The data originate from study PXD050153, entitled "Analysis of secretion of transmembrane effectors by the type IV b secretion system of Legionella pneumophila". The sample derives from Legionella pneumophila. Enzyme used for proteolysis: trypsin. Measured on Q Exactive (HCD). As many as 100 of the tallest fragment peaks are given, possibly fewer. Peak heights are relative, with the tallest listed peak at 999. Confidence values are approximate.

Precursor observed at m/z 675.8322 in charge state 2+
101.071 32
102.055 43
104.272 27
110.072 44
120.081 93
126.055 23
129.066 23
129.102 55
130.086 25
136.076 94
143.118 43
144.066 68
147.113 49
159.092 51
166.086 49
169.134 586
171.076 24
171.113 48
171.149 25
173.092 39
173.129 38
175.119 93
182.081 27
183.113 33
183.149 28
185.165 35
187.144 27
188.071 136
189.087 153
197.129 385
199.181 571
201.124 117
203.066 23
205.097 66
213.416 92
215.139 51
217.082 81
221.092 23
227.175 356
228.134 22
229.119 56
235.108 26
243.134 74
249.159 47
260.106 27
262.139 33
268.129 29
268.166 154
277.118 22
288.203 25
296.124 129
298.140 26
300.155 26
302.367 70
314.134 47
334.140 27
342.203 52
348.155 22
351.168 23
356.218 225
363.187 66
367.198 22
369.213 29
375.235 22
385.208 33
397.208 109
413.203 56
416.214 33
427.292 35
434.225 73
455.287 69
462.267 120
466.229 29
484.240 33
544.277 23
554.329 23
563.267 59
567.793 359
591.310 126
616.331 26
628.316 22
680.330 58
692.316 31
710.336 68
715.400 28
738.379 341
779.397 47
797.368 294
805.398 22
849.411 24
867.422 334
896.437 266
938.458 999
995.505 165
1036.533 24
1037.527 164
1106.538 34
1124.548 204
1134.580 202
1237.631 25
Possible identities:
* DTPVAEFESSIR (0.99)
Modifications: none
Chemical formula: C58H91N15O22
Share of listed intensity explained: 40%
Bond coverage: 10 of 11
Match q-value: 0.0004
Measured neutral mass: 1349.650 Da
Ions assigned: y8 at 938.458; y10++ at 567.793; y6 at 738.379; y7 at 867.422; y10 at 1134.580; y9 at 1037.527; int PVA at 268.166; a2 at 189.087; b3-H2O at 296.124; y5 at 591.310; y4 at 462.267; int PVAE at 397.208; imm. F at 120.081; y1 at 175.119; b2 at 217.082; b4 at 413.203; b3 at 314.134; imm. E at 102.055; b5 at 484.240; a4 at 385.208; b5-H2O at 466.229; int TPVA at 369.213; int VAE at 300.155; y2 at 288.203; y7-H2O at 849.411; int PVAEF at 544.277; y3 at 375.235; int AEF at 348.155
Another precursor seems to contribute: LLEVVSFEATDK/2 at m/z 675.86, with y1 at 147.113; b2 at 227.175; y2 at 262.139; b3 at 356.218; y3 at 363.187; y4 at 434.225; b4 at 455.287; y5 at 563.267; y6 at 710.336; y7 at 797.368; y8 at 896.437; y9 at 995.505; y10 at 1124.548; y11 at 1237.631